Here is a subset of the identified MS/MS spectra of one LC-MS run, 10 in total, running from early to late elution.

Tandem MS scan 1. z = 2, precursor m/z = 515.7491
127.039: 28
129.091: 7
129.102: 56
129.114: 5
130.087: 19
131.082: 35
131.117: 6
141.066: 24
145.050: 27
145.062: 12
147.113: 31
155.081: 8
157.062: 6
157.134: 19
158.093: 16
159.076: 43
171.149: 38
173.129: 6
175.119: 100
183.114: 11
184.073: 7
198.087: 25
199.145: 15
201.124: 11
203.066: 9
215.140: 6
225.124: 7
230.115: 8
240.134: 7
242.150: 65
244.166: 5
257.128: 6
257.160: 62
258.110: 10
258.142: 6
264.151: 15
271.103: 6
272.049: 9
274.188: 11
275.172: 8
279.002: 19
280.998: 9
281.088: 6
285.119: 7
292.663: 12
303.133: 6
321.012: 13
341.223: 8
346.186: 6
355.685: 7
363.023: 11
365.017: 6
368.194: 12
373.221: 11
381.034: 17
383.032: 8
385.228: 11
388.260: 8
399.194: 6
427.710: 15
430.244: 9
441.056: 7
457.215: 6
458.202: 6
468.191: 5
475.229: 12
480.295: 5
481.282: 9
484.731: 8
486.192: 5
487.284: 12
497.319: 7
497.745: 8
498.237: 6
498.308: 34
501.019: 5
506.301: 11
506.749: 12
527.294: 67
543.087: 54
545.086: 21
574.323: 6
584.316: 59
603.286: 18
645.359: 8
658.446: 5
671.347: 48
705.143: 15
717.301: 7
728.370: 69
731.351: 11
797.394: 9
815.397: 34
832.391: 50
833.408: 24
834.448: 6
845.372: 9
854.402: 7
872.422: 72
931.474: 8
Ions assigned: 129.114: immonium R, 131.082: a2, 141.066: b2-H2O, 158.093: y1-NH3, 159.076: b2, 175.119: y1, 198.087: b3-H2O, 285.119: b4-H2O, 292.663: y6 2+, 303.133: b4, 355.685: y8-H2O 2+, 373.221: y3, 427.710: y10-H2O 2+, 430.244: y4, 486.192: b7-H2O, 506.749: p-H2O 2+, 527.294: y5, 584.316: y6, 671.347: y7, 728.370: y8, 797.394: y9-H2O, 815.397: y9, 872.422: y10
Peptide: GTGSGSGPGPTR, very strong
Molecular formula: C40H67N15O17; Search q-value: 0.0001
Likely interfering peptide: VVTQQEGNR, charge 2, m/z 515.77; its peaks: 199.145: b2, 346.186: y3, 475.229: y4, 603.286: y5, 832.391: y7

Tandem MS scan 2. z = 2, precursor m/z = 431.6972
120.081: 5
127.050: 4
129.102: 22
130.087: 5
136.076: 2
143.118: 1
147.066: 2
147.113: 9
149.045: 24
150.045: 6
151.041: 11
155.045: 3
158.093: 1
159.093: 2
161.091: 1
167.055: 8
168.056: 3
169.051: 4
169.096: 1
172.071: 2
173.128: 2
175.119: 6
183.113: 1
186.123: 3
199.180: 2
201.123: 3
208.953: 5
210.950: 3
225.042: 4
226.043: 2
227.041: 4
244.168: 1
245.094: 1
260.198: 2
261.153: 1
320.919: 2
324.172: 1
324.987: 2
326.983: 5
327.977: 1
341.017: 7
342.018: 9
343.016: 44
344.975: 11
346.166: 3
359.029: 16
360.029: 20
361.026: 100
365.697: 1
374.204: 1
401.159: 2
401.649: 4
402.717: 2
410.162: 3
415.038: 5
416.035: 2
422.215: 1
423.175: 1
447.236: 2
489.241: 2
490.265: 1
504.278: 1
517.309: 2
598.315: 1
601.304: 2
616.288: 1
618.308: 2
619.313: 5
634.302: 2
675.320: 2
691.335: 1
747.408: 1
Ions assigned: 129.102: y1-H2O, 130.087: y1-NH3, 147.113: y1, 155.045: b2-NH3, 159.093: immonium W, 172.071: b2, 261.153: y2, 346.166: y5 2+, 447.236: y3
Peptide: GNPM[Oxidation]WNK, strong
Molecular formula: C37H55N11O11S; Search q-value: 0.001

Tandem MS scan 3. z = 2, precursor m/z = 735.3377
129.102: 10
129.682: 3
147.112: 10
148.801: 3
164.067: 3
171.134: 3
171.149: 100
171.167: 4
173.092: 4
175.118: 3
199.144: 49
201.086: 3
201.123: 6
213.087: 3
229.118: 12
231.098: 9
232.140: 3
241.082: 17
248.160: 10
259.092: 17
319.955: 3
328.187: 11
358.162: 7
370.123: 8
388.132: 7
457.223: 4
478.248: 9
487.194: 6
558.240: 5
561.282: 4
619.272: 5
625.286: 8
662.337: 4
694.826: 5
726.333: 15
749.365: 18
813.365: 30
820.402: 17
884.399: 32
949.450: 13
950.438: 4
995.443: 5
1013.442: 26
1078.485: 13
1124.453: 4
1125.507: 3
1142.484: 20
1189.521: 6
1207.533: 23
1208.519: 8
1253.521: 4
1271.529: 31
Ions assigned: 129.102: y1-H2O, 147.112: y1, 171.149: a2, 173.092: int. EA-CO, 199.144: b2, 201.086: int. EA, 201.123: int. VE-CO, 213.087: int. TE-H2O, 229.118: int. VE, 231.098: int. TE, 241.082: int. EE-H2O, 248.160: y2, 259.092: int. EE, 328.187: b3, 358.162: int. VEE, 370.123: int. EEE-H2O, 388.132: int. EEE, 457.223: b4, 478.248: y4, 625.286: y5, 662.337: y6-CH4SO, 726.333: y6, 749.365: y7-CH4SO, 813.365: y7, 820.402: y8-CH4SO, 884.399: y8, 949.450: y9-CH4SO, 1013.442: y9, 1078.485: y10-CH4SO, 1142.484: y10, 1207.533: y11-CH4SO, 1253.521: y11-H2O, 1271.529: y11
Peptide: VVEEEASTM[Oxidation]TETK, very strong
Molecular formula: C59H100N14O27S; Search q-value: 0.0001

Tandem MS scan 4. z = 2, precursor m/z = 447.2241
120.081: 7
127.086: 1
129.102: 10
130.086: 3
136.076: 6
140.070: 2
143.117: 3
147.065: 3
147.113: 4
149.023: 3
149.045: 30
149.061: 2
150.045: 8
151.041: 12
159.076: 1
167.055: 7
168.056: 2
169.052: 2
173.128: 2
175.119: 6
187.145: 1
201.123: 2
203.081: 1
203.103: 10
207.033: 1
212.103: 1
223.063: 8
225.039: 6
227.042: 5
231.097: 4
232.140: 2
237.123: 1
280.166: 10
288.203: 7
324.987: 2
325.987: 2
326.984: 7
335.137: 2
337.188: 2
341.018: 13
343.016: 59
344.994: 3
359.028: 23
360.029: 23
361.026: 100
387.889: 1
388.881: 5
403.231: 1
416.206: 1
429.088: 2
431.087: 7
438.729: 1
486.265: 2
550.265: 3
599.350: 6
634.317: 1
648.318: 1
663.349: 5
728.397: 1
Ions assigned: 175.119: y1, 203.103: a2, 231.097: b2, 288.203: y2, 403.231: y3, 486.265: y4-CH4SO, 550.265: y4, 599.350: y5-CH4SO, 663.349: y5, 728.397: y6-CH4SO
Peptide: TELM[Oxidation]DLR, strong
Molecular formula: C36H64N10O14S; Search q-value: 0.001

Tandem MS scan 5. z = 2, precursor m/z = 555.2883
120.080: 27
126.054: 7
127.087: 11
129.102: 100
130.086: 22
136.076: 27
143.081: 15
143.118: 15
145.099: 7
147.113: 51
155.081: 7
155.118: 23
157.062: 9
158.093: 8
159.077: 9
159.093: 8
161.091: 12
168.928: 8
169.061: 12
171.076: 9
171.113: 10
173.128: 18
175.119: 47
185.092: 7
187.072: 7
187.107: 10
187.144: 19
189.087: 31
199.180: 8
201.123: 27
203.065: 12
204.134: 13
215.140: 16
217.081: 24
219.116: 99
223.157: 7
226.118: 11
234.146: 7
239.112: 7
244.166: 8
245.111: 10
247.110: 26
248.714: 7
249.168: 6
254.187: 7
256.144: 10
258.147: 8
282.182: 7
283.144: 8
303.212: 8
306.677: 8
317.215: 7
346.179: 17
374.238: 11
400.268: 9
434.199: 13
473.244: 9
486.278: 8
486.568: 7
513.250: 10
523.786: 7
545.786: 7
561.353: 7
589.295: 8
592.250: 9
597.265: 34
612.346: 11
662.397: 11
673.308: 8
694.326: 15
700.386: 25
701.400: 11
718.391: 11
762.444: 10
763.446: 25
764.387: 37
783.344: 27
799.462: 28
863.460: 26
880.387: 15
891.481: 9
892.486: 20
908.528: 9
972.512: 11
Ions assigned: 129.102: y1-H2O, 130.086: y1-NH3, 147.113: y1, 219.116: a2, 247.110: b2, 282.182: b3-CH4SO, 317.215: y3, 346.179: b3, 374.238: y4, 764.387: y8, 799.462: y9-CH4SO, 863.460: y9
Peptide: M[Oxidation]VVGSM[Oxidation]VGGIK, very strong
Molecular formula: C46H84N12O15S2; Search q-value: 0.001

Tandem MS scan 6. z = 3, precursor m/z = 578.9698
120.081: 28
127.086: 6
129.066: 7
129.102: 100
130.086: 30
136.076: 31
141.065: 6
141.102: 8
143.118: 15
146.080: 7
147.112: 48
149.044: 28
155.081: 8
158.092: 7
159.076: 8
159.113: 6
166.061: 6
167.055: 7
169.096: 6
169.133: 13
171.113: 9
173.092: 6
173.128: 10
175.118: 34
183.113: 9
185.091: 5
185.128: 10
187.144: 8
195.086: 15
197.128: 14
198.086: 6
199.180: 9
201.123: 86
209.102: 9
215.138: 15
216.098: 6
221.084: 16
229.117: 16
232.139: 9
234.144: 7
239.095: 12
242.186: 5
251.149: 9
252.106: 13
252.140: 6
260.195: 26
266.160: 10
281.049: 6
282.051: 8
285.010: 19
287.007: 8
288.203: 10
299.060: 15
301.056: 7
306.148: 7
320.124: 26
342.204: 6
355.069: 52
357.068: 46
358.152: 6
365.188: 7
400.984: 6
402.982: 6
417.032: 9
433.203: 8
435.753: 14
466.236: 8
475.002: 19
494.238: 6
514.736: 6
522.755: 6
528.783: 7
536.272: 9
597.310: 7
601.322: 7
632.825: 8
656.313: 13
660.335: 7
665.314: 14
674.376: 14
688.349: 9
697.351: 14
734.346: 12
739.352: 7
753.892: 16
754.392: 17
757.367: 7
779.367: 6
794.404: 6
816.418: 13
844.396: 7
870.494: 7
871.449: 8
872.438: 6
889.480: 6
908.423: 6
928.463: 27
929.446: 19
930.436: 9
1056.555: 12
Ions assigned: 120.081: immonium F, 129.102: y1-H2O, 130.086: y1-NH3, 147.112: y1, 201.123: a2, 229.117: b2, 266.160: y2-H2O, 342.204: b3, 528.783: y10 2+, 597.310: y11 2+, 632.825: y12 2+, 688.349: y13-H2O 2+, 697.351: y13 2+, 753.892: y14 2+, 754.392: y14 2+ isotope, 757.367: y7-NH3, 871.449: y8, 928.463: y9, 1056.555: y10
Peptide: DILEAHKGPFTGQGHK, very strong
Molecular formula: C77H119N23O23; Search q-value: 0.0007

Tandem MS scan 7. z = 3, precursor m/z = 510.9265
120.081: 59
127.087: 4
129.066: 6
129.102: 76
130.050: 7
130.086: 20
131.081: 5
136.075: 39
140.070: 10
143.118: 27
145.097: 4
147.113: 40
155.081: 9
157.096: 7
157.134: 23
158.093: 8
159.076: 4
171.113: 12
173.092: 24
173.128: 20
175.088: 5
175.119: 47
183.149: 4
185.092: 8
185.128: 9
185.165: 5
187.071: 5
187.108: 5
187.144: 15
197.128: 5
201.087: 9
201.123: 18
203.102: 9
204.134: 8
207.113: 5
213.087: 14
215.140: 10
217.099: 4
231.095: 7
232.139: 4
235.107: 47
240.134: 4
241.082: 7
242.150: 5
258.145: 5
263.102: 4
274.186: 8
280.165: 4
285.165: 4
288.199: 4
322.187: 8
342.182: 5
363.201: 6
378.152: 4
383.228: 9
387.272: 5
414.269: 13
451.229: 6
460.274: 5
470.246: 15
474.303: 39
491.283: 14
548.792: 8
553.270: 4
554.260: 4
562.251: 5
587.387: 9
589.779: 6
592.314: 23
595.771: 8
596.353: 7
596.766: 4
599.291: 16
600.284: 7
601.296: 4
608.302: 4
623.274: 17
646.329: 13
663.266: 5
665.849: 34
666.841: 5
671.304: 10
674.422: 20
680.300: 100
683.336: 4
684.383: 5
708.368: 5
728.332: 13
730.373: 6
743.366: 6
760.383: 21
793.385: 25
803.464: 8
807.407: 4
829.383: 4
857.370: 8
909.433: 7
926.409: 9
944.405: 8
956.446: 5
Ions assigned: 120.081: immonium F, 158.093: y1-NH3, 173.092: a2, 175.119: y1, 201.087: b2, 288.199: y2, 491.283: y9 2+, 548.792: y10 2+, 592.314: y11 2+, 596.353: y6, 665.849: y12 2+, 730.373: y13 2+
Peptide: AEFSDTQRPGGPLR, very strong
Molecular formula: C65H103N21O22; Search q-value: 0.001

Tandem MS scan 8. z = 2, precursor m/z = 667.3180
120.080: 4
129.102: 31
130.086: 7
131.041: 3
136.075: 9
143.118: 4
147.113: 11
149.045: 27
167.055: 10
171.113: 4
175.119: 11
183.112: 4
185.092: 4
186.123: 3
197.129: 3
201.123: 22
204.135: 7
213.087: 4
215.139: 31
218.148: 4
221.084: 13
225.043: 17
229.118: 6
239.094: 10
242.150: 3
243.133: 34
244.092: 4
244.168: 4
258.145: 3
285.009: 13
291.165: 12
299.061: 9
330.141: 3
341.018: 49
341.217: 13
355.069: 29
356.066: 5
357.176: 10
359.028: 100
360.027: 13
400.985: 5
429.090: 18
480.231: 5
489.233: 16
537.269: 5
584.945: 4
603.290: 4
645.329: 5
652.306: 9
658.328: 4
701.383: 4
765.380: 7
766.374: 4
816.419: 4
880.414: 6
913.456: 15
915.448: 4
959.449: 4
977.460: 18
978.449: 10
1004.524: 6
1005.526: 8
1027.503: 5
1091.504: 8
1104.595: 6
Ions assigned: 129.102: y1-H2O, 130.086: y1-NH3, 147.113: y1, 186.123: y2-H2O, 204.135: y2, 215.139: a2, 243.133: b2, 291.165: y3, 357.176: b3, 480.231: y9-H2O 2+, 489.233: y9 2+, 537.269: y5, 701.383: y7-CH4SO, 765.380: y7, 880.414: y8, 913.456: y9-CH4SO, 959.449: y9-H2O, 977.460: y9, 1027.503: y10-CH4SO, 1091.504: y10
Peptide: LENPDLDM[Oxidation]VSGK, very strong
Molecular formula: C55H92N14O22S; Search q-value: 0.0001

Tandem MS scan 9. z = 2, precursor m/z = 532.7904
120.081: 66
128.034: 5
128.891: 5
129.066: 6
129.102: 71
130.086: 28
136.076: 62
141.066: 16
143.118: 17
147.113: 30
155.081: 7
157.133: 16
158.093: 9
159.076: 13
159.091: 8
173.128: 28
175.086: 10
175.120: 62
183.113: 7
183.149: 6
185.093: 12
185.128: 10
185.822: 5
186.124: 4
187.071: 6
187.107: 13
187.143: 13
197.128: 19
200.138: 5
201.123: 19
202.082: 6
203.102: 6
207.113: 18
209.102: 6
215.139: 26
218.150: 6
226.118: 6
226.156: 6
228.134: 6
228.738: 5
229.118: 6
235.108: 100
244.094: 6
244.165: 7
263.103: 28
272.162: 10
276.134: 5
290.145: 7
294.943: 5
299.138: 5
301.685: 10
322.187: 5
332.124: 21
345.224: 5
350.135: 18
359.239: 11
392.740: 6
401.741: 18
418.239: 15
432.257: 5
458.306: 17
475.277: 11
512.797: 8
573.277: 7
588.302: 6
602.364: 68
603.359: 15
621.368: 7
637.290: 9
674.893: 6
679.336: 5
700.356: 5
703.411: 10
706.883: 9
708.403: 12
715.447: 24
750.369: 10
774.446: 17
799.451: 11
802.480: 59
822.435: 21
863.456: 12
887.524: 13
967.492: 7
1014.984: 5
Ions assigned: 120.081: immonium F, 158.093: y1-NH3, 175.120: y1, 235.108: a2, 263.103: b2, 272.162: int. SLA, 290.145: y2, 301.685: y5 2+, 332.124: b3-H2O, 350.135: b3, 392.740: y7-H2O 2+, 401.741: y7 2+, 418.239: y3, 475.277: y8 2+, 602.364: y5, 715.447: y6, 802.480: y7
Peptide: DFSLALKDR, very strong
Molecular formula: C47H77N13O15; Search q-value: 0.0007

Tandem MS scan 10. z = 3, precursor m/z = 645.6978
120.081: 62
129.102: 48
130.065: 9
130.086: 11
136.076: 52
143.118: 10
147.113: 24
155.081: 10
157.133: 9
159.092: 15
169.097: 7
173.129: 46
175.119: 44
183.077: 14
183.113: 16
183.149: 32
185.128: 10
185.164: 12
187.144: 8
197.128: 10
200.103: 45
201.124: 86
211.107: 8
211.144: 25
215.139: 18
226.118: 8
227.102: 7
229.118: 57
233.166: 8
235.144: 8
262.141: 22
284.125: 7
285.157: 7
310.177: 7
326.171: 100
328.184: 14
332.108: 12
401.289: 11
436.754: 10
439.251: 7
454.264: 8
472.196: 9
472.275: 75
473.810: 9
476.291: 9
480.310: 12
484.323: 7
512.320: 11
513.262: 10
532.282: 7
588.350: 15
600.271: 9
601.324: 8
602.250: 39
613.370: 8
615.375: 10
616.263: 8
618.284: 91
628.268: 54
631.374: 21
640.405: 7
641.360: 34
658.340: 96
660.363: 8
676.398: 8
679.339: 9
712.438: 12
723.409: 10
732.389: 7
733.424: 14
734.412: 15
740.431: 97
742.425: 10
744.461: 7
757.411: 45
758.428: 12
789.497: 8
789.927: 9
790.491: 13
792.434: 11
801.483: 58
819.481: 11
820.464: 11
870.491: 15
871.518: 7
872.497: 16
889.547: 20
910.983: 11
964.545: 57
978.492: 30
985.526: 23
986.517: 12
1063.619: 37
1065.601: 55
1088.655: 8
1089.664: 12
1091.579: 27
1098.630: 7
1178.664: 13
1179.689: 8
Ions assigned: 129.102: y1-H2O, 130.086: y1-NH3, 147.113: y1, 211.144: b2-NH3, 262.141: y2, 284.125: int. GEP, 285.157: int. NGI, 326.171: int. EVP, 454.264: y4-H2O, 472.275: y4, 484.323: a5, 512.320: b5, 601.324: y5, 613.370: a6, 641.360: b6, 658.340: y6, 712.438: a7, 723.409: b7-NH3, 740.431: b7, 757.411: y7, 819.481: b8-H2O, 820.464: b8-NH3, 870.491: y8, 985.526: y9, 1065.601: b10, 1178.664: b11
Peptide: KVNGIEVPLDLVGEPLDK, very strong
Molecular formula: C87H147N21O28; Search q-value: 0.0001

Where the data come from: The sample is from Arabidopsis thaliana. Digestion of the proteins employed trypsin. The measurements used Orbitrap Exploris 480 as the mass spectrometer and HCD for fragmentation.